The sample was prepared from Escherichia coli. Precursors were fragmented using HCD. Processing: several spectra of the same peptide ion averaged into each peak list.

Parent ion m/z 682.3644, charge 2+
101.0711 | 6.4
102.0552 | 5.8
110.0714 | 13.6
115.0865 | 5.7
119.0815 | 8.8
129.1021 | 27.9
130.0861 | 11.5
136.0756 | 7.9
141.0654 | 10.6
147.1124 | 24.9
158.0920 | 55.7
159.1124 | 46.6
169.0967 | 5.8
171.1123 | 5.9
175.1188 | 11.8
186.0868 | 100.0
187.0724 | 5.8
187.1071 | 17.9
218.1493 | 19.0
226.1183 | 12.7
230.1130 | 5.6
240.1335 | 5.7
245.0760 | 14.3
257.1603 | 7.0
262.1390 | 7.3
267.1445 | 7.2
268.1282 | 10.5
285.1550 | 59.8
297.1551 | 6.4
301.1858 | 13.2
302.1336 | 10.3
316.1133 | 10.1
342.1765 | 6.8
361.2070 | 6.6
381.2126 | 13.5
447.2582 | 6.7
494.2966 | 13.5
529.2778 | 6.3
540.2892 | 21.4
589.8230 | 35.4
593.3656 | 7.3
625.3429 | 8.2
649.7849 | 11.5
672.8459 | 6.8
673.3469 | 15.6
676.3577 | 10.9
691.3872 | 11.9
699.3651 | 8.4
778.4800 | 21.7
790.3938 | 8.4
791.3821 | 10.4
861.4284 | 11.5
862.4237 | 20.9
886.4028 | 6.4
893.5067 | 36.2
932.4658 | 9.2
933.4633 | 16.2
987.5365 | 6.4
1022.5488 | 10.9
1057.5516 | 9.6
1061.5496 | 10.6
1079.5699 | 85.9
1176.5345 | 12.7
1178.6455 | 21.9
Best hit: NAVGEN(+0.98)GKVLYAK (confident, 99%)
PTMs: deamidation on N6
Molecular formula: C60H98N16O20
Theoretical neutral mass: 1362.7143 Da
Bond coverage: 11 of 12
Source protein: Periplasmic beta-glucosidase (bglX, P33363)
Location: 448-460
Organism: Escherichia coli
Fragment assignments:
101.0711 | 6.4 [?]
102.0552 | 5.8 [imm(E)]
110.0714 | 13.6 [?]
115.0865 | 5.7 [?]
119.0815 | 8.8 [?]
129.1021 | 27.9 [y1-H2O]
130.0861 | 11.5 [y1-NH3]
136.0756 | 7.9 [imm(Y)]
141.0654 | 10.6 [?]
147.1124 | 24.9 [y1]
158.0920 | 55.7 [a2]
159.1124 | 46.6 [?]
169.0967 | 5.8 [?]
171.1123 | 5.9 [int AV]
175.1188 | 11.8 [?]
186.0868 | 100.0 [b2]
187.0724 | 5.8 [int GE]
187.1071 | 17.9 [?]
218.1493 | 19.0 [y2]
226.1183 | 12.7 [?]
230.1130 | 5.6 [?]
240.1335 | 5.7 [?]
245.0760 | 14.3 [int EN(+0.98)]
257.1603 | 7.0 [a3]
262.1390 | 7.3 [?]
267.1445 | 7.2 [b3-H2O]
268.1282 | 10.5 [b3-NH3]
285.1550 | 59.8 [b3]
297.1551 | 6.4 [?]
301.1858 | 13.2 [?]
302.1336 | 10.3 [?]
316.1133 | 10.1 [?]
342.1765 | 6.8 [b4]
361.2070 | 6.6 [?]
381.2126 | 13.5 [y3]
447.2582 | 6.7 [y8^2+]
494.2966 | 13.5 [y4]
529.2778 | 6.3 [?]
540.2892 | 21.4 [y10^2+]
589.8230 | 35.4 [y11^2+]
593.3656 | 7.3 [y5]
625.3429 | 8.2 [y12^2+]
649.7849 | 11.5 [?]
672.8459 | 6.8 [?]
673.3469 | 15.6 [?]
676.3577 | 10.9 [?]
691.3872 | 11.9 [?]
699.3651 | 8.4 [?]
778.4800 | 21.7 [y7]
790.3938 | 8.4 [?]
791.3821 | 10.4 [?]
861.4284 | 11.5 [?]
862.4237 | 20.9 [?]
886.4028 | 6.4 [?]
893.5067 | 36.2 [y8]
932.4658 | 9.2 [?]
933.4633 | 16.2 [?]
987.5365 | 6.4 [?]
1022.5488 | 10.9 [y9]
1057.5516 | 9.6 [?]
1061.5496 | 10.6 [?]
1079.5699 | 85.9 [y10]
1176.5345 | 12.7 [?]
1178.6455 | 21.9 [y11]